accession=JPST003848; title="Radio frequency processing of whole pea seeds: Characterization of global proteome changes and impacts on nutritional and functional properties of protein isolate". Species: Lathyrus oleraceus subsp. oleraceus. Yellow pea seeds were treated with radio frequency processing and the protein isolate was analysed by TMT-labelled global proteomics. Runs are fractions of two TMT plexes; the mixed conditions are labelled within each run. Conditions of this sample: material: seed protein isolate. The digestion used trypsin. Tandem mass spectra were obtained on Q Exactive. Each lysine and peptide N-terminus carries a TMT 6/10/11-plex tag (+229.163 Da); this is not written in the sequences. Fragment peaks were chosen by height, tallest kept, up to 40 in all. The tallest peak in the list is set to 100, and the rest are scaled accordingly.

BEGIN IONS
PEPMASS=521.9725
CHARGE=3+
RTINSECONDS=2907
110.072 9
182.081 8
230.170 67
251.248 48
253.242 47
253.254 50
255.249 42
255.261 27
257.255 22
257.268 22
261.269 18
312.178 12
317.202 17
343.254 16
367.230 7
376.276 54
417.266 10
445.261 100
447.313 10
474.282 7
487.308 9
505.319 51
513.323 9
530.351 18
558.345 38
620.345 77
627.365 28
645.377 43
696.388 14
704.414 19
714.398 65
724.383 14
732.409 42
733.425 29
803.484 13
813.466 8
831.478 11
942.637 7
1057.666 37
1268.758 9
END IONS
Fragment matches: y(1) +K at 376.28, y(2) +E at 505.32, y(3) +D at 620.35, y(4) +I at 733.43, b(1) +S at 317.20, b(2) +Q at 445.26, b(3) +I at 558.35, b(4) +S at 645.38, b(5) +S at 732.41, b(6) +V at 831.48, y(2)-H2O at 487.31, b(4)-H2O at 627.37, b(5)-H2O at 714.40, b(6)-H2O at 813.47, a(2) at 417.27, a(3) at 530.35, a(5) at 704.41, a(6) at 803.48, whole tag at 230.17
Best match: SQISSVIDEK
ID confidence: 0.99
Precursor mass error: +2.3 ppm
Explained intensity: 62%
Bond coverage: 9 of 9
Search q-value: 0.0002
From protein: Uncharacterized protein (KIW84_074098, A0A9D4VSV0)
Location: 1093-1102
Measured neutral mass: 1562.896 Da
Order taken from the database: none